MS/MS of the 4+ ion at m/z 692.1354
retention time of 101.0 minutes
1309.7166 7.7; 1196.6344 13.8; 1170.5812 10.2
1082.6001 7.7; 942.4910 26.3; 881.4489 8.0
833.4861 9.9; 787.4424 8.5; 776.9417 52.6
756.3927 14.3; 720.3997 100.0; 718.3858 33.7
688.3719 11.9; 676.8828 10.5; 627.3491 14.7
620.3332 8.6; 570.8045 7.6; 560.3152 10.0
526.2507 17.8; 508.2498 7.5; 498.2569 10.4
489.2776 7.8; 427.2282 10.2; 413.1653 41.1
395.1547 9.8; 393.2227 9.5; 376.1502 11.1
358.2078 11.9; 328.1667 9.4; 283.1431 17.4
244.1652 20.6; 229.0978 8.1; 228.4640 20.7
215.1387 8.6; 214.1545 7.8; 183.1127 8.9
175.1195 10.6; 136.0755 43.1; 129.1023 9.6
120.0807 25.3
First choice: QLLADIIQFHPGDTLKEILSLSASR, toss-up
Precursor neutral mass: 2764.512 Da
Peaks accounted for:
immonium F: 120.0807
y1: 175.1195
a2: 214.1545
y7-H2O(2+): 358.2078
y6: 620.3332

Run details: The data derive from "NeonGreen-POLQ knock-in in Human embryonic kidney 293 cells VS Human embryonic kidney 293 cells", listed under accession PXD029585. Source organism: Homo sapiens. The sample: strain: HEK-293T; material: nuclear extract; extract: mNeonGreen-Trap immunoprecipitation. Digested with trypsin. The spectra come from Orbitrap Exploris 480, and fragmentation was by HCD.